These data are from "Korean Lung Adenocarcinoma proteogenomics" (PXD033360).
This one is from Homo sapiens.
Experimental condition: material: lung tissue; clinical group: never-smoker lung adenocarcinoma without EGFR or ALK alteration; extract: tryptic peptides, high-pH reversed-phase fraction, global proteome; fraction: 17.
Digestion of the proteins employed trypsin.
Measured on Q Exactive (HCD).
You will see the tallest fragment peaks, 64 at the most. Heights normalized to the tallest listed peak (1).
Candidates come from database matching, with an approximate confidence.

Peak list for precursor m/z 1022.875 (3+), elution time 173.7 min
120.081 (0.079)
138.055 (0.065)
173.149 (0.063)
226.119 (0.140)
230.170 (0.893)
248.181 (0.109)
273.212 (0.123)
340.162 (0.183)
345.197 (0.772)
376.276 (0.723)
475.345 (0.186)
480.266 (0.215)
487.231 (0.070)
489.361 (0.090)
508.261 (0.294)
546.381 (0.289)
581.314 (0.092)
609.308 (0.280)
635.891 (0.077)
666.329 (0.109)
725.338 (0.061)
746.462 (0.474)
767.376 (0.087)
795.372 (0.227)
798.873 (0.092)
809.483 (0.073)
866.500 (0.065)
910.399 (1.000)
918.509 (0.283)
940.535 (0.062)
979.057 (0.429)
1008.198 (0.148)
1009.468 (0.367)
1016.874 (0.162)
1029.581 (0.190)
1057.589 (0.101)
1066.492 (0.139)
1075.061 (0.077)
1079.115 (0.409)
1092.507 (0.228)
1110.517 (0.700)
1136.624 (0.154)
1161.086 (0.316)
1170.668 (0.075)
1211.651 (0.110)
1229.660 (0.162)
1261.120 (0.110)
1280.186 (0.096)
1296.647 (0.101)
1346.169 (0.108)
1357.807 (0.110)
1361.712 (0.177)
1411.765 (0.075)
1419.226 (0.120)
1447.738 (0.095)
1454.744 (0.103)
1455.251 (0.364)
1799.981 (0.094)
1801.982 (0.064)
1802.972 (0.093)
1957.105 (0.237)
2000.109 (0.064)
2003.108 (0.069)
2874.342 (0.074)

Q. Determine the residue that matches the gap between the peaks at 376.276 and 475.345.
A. The residue matching the gap of 99.069 is valine (V), residue mass 99.068.

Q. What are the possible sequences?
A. (+229.16)-DYTGEDVTPQNFLAVLRGDAEAVK(+229.16)
Assignment confidence: 99%

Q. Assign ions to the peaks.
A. b6 at 910.399, whole tag at 230.170, b1 at 345.197, y1 at 376.276, b8 at 1110.517, y5 at 746.462, y16^2+ at 979.057, y18^2+ at 1079.115, b7 at 1009.468, b19^2+ at 1161.086, b2 at 508.261, y3 at 546.381, y7 at 918.509, b3 at 609.308, y16 at 1957.105, b8-18 at 1092.507, b5 at 795.372, a2 at 480.266, y17^2+ at 1029.581, y2 at 475.345, int PQN at 340.162, y23^2+ at 1361.712, y21^2+ at 1229.660, precursor-18^3+ at 1016.874, y19^2+ at 1136.624, int PQ at 226.119, b21^2+ at 1261.120, y11 at 1357.807, b4 at 666.329, b23^2+ at 1346.169, b22^2+ at 1296.647, y8-17 at 1057.589, y22^2+ at 1280.186, a3 at 581.314, a5 at 767.376, imm. F at 120.081, b17^2+ at 1075.061, y9-17 at 1170.668, y13^2+ at 809.483, int PQNF at 487.231, y14^2+ at 866.500

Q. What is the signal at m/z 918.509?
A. The peak at m/z 918.509 is assigned to y7, which represents the last 7 residues (GDAEAVK), charge 1+.

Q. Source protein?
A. Legumain (LGMN, Q99538), residues 102 to 125.

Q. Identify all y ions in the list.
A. y1, y2, y3, y5, y7, y11, y13, y14, y16, y17, y18, y19, y21, y22 and y23.

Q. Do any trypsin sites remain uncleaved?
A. Count: 1. Location: after R17.